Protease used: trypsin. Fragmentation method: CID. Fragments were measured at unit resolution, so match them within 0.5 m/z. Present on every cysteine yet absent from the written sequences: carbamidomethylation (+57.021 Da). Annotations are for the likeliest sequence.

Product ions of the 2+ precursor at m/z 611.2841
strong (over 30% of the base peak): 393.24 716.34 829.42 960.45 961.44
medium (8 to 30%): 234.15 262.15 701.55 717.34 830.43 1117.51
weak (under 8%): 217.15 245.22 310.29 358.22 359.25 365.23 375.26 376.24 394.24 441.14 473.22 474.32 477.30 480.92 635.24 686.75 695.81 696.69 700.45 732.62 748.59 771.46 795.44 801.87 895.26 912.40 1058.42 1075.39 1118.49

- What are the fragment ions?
  234.15 (a_2), 245.22 (b_2-NH3), 262.15 (b_2), 310.29 (y_2), 365.23 (a_3), 375.26 (b_3-H2O), 376.24 (b_3-NH3), 393.24 (b_3), 394.24 (b_3 iso1), 473.22 (y_3), 480.92 (y_7 2+), 635.24 (b_5), 716.34 (y_5), 717.34 (y_5 iso1), 829.42 (y_6), 830.43 (y_6 iso1), 912.40 (b_7), 960.45 (y_7), 961.44 (y_7 iso1), 1058.42 (b_8-NH3), 1075.39 (b_8)

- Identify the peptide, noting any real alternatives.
    NFMLENYYK - 99%

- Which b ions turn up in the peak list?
  b2, b3, b5, b7 and b8.

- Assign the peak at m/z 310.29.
  Identity of m/z 310.29: y_2 - the last 2 residues (YK), charge 1+.

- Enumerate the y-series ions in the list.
  y2, y3, y5, y6 and y7.

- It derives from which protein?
  Adenylosuccinate synthetase (purA, Q6MN06, Bdellovibrio bacteriovorus), residues 170 to 178.